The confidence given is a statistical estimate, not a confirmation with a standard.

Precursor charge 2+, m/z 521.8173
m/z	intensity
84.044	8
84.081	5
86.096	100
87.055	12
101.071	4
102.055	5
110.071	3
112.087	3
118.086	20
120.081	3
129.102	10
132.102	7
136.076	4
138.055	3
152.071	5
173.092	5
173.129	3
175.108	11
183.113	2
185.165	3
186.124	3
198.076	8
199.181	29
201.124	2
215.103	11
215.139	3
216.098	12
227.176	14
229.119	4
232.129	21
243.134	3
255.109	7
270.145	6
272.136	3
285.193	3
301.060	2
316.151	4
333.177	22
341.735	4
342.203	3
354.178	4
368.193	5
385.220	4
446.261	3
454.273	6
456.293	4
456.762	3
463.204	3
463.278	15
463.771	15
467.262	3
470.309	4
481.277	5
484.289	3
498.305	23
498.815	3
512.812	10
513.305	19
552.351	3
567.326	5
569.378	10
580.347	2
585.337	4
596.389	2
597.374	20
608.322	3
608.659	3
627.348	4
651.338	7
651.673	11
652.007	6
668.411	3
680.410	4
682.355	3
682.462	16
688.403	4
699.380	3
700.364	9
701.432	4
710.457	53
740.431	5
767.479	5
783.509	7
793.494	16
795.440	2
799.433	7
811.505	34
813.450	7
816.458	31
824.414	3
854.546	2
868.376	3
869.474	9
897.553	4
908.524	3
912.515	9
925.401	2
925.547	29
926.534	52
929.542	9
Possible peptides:
#1 LLDRVITNV (confidence 0.99)
Mods: none
Formula: C46H83N13O14
Explained intensity: 66%
Protein: Sodium/hydrogen exchanger 9B2 (SLC9B2, Q86UD5)
Location: 83-91
Organism: Homo sapiens
Stretches of unproven order: none
Peak identities:
- 86.096: L/I immonium
- 710.457: b6
- 811.505: b7
- 816.458: y7
- 199.181: a2
- 925.547: b8
- 498.305: b4
- 333.177: y3
- 232.129: y2
- 597.374: b5
- 118.086: y1
- 513.305: prec-NH3++
- 682.462: a6
- 793.494: b7-H2O
- 463.278: b8++
- 227.176: b2
- 87.055: N immonium
- 216.098: internal TN
- 215.103: y2-NH3
- 569.378: a5
- 512.812: prec-H2O++
- 929.542: y8
- 912.515: y8-NH3
- 799.433: y7-NH3
- 783.509: a7
- 454.273: b8-H2O++
- 481.277: b4-NH3
- 470.309: a4
- 229.119: internal LD
- 316.151: y3-NH3
- 897.553: a8
- 701.432: y6
- 385.220: internal LDR
- 112.087: R-NH3 immonium
- 446.261: y4
- 908.524: b8-NH3
- 342.203: b3
- 456.762: y8-NH3++
- 215.139: internal IT
- 272.136: internal DR
- 484.289: internal LDRV
- 580.347: b5-NH3
- 201.124: internal LD-CO

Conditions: In terms of species, the sample is from Homo sapiens. Experimental condition: run type: fraction series; strain: SK-N-MC expressing HLA-A*02:01; material: cells; health: Ewing sarcoma; treatment: interferon gamma; dose: 100 IU/mL; time: 24 h; extract: HLA class I peptides (bb7.2 immunoprecipitation); fraction: 10. The peptides were measured without protease digestion. Precursors were fragmented using HCD; instrument: Orbitrap Fusion.